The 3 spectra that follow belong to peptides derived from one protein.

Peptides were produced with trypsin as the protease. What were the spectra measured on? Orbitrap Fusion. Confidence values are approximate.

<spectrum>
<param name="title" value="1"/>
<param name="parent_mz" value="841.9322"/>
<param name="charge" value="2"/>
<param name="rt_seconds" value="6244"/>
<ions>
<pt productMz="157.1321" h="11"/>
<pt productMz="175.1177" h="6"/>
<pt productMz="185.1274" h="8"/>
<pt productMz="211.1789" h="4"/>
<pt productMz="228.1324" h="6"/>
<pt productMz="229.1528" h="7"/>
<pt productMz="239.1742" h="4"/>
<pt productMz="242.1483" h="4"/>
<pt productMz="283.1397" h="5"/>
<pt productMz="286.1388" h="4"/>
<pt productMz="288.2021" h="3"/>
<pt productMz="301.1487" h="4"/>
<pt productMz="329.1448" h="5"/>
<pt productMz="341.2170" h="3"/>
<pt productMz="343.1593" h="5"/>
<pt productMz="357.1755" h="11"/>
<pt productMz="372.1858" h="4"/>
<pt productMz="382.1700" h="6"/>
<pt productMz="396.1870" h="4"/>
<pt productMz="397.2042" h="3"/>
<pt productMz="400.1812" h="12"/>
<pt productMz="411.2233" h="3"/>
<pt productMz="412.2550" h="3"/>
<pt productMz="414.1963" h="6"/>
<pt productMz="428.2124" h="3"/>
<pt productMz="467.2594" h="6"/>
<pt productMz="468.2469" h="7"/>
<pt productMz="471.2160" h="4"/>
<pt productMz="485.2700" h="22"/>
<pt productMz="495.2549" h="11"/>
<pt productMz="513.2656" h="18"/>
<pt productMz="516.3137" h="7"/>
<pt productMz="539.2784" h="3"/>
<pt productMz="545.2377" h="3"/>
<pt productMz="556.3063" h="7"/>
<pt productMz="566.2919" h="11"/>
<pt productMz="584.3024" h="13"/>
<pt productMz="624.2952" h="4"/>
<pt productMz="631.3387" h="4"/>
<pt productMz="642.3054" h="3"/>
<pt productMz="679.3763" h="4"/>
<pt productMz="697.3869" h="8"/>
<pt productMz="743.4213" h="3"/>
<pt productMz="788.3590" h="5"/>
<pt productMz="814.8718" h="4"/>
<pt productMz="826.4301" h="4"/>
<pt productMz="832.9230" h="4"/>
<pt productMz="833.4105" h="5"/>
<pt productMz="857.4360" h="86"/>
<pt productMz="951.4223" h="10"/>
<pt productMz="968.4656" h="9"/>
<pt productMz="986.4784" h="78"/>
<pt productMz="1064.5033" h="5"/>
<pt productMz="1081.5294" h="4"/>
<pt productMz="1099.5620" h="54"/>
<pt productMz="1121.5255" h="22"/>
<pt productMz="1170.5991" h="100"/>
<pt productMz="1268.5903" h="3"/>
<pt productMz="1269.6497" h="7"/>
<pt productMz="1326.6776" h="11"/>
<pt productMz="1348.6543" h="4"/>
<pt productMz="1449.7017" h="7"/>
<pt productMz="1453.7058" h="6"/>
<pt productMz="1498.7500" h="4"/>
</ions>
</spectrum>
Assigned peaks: 175.1177 is y1, 288.2021 is y2, 516.3137 is y4, 631.3387 is y5, 857.4360 is y7, 986.4784 is y8, 1099.5620 is y9, 1170.5991 is y10, 1269.6497 is y11, 1326.6776 is y12, 1498.7500 is y14, 185.1274 is b2, 242.1483 is b3, 357.1755 is b4, 414.1963 is b5, 513.2656 is b6, 584.3024 is b7, 697.3869 is b8, 826.4301 is b9, 968.4656 is y8-18, 396.1870 is b5-18, 495.2549 is b6-18, 566.2919 is b7-18, 679.3763 is b8-18, 157.1321 is a2, 485.2700 is a6, 556.3063 is a7, 832.9230 is precursor-18^2+, 833.4105 is precursor-17^2+, 228.1324 is int GVA, 286.1388 is int LGD, 329.1448 is int GDGV, 341.2170 is int GVAI, 343.1593 is int LGDG, 411.2233 is int AIEP
Call: ALGDGVAIEPEDEVLR (0.99)

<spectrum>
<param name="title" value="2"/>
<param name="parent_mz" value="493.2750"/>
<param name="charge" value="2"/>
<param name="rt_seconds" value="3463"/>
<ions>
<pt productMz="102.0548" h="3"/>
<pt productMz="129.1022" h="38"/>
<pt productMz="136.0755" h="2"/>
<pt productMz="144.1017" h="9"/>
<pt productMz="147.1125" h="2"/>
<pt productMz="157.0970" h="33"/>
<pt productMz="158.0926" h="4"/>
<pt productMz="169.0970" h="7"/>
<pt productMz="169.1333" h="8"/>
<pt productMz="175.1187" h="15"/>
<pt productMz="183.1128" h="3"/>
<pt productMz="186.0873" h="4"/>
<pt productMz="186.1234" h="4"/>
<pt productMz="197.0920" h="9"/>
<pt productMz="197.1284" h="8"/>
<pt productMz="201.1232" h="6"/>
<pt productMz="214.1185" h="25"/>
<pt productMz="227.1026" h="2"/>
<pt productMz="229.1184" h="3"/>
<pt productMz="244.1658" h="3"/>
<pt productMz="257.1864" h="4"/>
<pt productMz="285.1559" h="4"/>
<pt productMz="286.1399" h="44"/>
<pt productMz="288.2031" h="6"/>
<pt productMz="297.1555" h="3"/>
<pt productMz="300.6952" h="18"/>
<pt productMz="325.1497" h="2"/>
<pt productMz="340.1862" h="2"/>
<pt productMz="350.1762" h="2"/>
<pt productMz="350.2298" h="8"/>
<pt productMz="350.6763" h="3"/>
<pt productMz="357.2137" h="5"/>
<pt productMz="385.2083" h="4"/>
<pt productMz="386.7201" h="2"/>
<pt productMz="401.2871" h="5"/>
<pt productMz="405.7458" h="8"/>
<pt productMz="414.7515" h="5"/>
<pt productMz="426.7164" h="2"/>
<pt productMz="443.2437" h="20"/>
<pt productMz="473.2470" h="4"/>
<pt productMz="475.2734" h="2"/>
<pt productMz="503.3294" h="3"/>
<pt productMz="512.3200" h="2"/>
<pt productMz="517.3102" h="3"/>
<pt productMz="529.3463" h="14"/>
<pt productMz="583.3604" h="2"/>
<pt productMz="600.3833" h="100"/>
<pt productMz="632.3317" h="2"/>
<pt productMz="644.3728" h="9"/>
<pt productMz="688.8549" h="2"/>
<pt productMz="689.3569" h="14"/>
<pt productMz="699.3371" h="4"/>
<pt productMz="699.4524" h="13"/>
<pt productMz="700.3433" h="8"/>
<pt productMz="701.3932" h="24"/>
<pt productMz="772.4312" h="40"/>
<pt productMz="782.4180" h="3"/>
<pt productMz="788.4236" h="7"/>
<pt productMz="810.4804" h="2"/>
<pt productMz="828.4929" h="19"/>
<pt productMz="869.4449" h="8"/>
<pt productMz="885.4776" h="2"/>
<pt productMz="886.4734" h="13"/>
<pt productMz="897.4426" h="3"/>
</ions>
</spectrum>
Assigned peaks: 175.1187 is y1, 288.2031 is y2, 401.2871 is y3, 529.3463 is y4, 644.3728 is y5, 701.3932 is y6, 772.4312 is y7, 386.7201 is y7^2+, 886.4734 is y8, 214.1185 is b2, 285.1559 is b3, 158.0926 is y1-17, 512.3200 is y4-17, 869.4449 is y8-17, 197.0920 is b2-17, 325.1497 is b4-17, 186.1234 is a2
Call: VNAGDQLIR (0.99)
Apparently also in the isolation window: GVEVPSLKR, charge 2, m/z 492.80; its peaks: 157.0970 is b2, 286.1399 is b3, 385.2083 is b4, 503.3294 is y4, 600.3833 is y5, 699.4524 is y6, 828.4929 is y7

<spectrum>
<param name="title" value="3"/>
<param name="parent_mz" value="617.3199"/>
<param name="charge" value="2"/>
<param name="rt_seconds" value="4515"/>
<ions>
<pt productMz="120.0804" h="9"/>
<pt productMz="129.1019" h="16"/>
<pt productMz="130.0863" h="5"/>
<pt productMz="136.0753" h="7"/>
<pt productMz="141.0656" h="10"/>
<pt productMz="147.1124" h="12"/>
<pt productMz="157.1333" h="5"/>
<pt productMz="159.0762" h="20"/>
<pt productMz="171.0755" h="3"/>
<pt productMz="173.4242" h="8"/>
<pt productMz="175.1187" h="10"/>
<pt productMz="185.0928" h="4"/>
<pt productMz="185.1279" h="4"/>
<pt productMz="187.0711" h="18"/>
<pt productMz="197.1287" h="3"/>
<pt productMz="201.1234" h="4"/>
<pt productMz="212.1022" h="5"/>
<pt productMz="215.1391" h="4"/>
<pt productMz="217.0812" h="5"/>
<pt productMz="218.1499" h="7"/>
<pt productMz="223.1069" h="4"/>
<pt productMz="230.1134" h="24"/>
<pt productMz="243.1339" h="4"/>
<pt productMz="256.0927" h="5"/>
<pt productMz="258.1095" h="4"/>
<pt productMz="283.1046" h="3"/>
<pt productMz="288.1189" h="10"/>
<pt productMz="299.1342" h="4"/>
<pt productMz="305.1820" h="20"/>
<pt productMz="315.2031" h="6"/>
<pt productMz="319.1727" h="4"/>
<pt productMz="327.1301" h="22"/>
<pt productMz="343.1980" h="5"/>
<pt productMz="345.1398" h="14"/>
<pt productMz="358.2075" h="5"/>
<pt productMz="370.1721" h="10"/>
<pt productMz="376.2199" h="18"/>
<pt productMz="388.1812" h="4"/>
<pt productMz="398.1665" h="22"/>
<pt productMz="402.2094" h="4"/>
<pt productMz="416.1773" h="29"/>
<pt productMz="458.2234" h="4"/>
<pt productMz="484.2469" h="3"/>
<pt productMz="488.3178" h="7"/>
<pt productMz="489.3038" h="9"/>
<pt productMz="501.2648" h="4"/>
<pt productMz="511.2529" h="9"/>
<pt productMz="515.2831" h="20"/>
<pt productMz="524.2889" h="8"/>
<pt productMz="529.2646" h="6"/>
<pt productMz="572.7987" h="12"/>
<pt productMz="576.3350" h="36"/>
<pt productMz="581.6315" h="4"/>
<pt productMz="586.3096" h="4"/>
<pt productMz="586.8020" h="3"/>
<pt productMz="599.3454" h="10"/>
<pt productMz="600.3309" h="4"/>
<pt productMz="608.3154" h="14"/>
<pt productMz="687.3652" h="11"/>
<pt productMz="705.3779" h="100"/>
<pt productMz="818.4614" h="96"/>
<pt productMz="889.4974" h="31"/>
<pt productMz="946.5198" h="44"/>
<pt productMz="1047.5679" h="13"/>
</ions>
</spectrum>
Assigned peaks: 147.1124 is y1, 218.1499 is y2, 305.1820 is y3, 376.2199 is y4, 489.3038 is y5, 576.3350 is y6, 705.3779 is y7, 818.4614 is y8, 889.4974 is y9, 946.5198 is y10, 1047.5679 is y11, 524.2889 is y11^2+, 187.0711 is b2, 288.1189 is b3, 345.1398 is b4, 416.1773 is b5, 529.2646 is b6, 129.1019 is y1-18, 130.0863 is y1-17, 201.1234 is y2-17, 358.2075 is y4-18, 687.3652 is y7-18, 515.2831 is y11-18^2+, 572.7987 is y12-18^2+, 327.1301 is b4-18, 398.1665 is b5-18, 511.2529 is b6-18, 159.0762 is a2, 388.1812 is a5, 501.2648 is a6, 608.3154 is precursor-18^2+, 157.1333 is int AI-28, 185.1279 is int AI, 212.1022 is int TGA-18, 215.1391 is int IE-28, 217.0812 is int DT, 230.1134 is int TGA, 243.1339 is int IE, 343.1980 is int TGAI
Call: ADTGAIESLASAK (0.99)

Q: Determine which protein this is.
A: PTS system trehalose-specific EIIBC component (treP, A0AA41K487, Enterocloster citroniae).

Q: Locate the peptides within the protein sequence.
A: ADTGAIESLASAK (42-54), ALGDGVAIEPEDEVLR (516-531), VNAGDQLIR (585-593).

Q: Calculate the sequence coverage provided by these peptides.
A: Residues covered: 38; residues in the protein: 640; coverage: 6%.